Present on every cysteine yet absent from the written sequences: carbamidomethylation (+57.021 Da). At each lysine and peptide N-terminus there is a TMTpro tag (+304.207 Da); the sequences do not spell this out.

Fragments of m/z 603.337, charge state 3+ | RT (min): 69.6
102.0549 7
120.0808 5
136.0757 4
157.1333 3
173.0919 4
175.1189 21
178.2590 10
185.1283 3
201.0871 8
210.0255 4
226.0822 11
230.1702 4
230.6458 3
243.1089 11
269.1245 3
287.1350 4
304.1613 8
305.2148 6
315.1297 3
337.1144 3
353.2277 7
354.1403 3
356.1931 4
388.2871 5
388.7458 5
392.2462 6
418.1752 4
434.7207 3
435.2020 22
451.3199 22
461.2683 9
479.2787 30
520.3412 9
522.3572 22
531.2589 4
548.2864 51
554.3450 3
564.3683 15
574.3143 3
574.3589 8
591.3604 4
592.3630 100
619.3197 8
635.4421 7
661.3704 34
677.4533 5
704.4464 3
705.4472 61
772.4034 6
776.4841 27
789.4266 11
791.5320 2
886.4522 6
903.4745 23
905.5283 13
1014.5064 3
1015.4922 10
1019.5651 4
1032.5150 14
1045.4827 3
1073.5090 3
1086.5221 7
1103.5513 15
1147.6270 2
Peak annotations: 175.1189 [y1], 304.1613 [y2], 435.2020 [y3], 548.2864 [y4], 661.3704 [y5], 789.4266 [y6], 903.4745 [y7], 1032.5150 [y8], 1103.5513 [y9], 392.2462 [b1], 479.2787 [b2], 592.3630 [b3], 705.4472 [b4], 776.4841 [b5], 905.5283 [b6], 1019.5651 [b7], 1147.6270 [b8], 287.1350 [y2-NH3], 418.1752 [y3-NH3], 531.2589 [y4-NH3], 772.4034 [y6-NH3], 886.4522 [y7-NH3], 1014.5064 [y8-H2O], 1015.4922 [y8-NH3], 1086.5221 [y9-NH3], 461.2683 [b2-H2O], 564.3683 [a3], 677.4533 [a4], 157.1333 [internal-LA-CO], 173.0919 [internal-AE-CO], 185.1283 [internal-LA], 201.0871 [internal-AE], 243.1089 [internal-NQ], 315.1297 [internal-AEN], 356.1931 [internal-NQI], 102.0549 [Imm-E], 305.2148 [intact tag]
Leading candidate: SSLLAENQILMER
Confidence in the match: confident, 99%
Other contenders: none
Modifications: only the fixed ones | Chemical formula: C71[13C]7H135N19[15N]2O25S | Matched intensity: 77% | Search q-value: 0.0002 | Protein: Protein Hook homolog 3 (Hook3, Q8BUK6) | Residues: 214-226 | Protein's organism: Mus musculus | Measured neutral mass: 1806.989 Da | Order not fixed by the main ion series: none

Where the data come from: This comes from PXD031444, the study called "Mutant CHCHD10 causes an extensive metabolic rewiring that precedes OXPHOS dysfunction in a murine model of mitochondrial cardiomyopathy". Organism(s): Mus musculus. Experimental condition: material: heart. Proteins were cut into peptides with trypsin. The instrument in this experiment was Orbitrap Fusion Lumos; ions were fragmented by HCD.